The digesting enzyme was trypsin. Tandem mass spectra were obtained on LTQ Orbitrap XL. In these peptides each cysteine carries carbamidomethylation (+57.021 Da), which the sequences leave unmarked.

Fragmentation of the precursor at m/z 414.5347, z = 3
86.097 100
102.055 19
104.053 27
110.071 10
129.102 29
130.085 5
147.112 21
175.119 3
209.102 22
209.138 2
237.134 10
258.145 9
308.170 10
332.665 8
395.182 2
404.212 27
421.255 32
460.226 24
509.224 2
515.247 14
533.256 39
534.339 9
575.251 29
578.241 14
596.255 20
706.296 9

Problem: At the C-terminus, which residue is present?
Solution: Residue: lysine (K).

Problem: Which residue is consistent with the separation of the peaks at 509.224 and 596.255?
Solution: The spacing comes out at 87.031. That corresponds to serine (S), residue mass 87.032.

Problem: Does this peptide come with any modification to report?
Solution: No, there is none to report.

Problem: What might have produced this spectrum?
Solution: AHWNSLEGAEK (almost certain, 99%)

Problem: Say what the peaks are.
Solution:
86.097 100 L/I immonium
102.055 19 E immonium
104.053 27 none
110.071 10 H immonium
129.102 29 y1-18
130.085 5 y1-17
147.112 21 y1
175.119 3 none
209.102 22 b2
209.138 2 none
237.134 10 none
258.145 9 y2-18
308.170 10 none
332.665 8 none
395.182 2 b3
404.212 27 y4
421.255 32 none
460.226 24 none
509.224 2 b4
515.247 14 y5-18
533.256 39 y5
534.339 9 none
575.251 29 none
578.241 14 b5-18
596.255 20 b5
706.296 9 none
Probable second peptide in the scan: HVAIIMDGNNR, 3+, precursor 413.88. Ions: y1 175.119, b2 237.134, b3 308.170, b4 421.255, y4 460.226, b5 534.339, y5 575.251, y6 706.296